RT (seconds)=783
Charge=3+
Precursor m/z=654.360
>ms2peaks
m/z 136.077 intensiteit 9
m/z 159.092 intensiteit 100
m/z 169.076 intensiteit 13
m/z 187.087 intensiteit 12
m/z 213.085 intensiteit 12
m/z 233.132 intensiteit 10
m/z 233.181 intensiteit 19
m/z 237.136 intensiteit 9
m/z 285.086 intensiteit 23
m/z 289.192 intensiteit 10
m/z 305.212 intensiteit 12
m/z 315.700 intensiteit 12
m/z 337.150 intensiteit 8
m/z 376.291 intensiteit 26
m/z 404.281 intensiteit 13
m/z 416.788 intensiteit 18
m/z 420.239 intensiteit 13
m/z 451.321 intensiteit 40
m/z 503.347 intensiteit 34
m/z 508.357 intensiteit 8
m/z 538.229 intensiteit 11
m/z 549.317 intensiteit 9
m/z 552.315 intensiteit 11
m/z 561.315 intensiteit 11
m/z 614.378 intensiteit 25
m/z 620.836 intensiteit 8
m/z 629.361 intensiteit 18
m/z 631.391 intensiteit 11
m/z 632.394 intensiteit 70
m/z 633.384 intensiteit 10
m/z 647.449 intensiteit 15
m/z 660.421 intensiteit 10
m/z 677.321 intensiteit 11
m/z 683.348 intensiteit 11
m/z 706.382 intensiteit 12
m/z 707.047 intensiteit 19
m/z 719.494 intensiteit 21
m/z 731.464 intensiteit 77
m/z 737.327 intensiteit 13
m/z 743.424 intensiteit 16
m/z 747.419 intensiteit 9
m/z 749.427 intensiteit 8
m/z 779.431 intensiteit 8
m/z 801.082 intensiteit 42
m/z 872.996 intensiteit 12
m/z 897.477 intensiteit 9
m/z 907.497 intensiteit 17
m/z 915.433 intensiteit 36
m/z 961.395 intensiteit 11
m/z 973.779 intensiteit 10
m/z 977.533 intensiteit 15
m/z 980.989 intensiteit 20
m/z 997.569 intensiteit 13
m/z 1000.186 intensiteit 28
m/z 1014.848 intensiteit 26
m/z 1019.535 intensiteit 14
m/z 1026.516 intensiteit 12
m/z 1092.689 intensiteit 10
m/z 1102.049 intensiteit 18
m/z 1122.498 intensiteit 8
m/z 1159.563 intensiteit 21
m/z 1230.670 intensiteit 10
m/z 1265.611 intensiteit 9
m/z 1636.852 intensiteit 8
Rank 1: (+304.21)-VVEVWWDEYK(+304.21)
Match probability: 0.99
Molecular formula: C82[13C]14H139N15[15N]4O24
Intensity explained: 37%
Bonds covered: 7 of 9
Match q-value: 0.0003
Source protein: N-acetylgalactosaminyltransferase 7 (GALNT7, Q86SF2)
Protein positions: 468-477
Species: Homo sapiens
Precursor neutral mass: 1960.058 Da
Order not shown by the fragments: W5-D7
Explained peaks:
y1 451.321
y2 614.378
y3 743.424
b1 404.281
b2 503.347
b3 632.394
b4 731.464
y5-H2O 1026.516
a1 376.291
imm Y 136.077
imm W 159.092
tag ion 305.212

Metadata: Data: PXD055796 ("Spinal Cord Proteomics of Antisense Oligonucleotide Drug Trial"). The sample originates from Homo sapiens. The sample: run type: fraction series; material: spinal cord tissue; extract: high-pH reversed-phase peptide fraction; fraction: 87. Digestion: trypsin. Setup: Orbitrap Astral, HCD.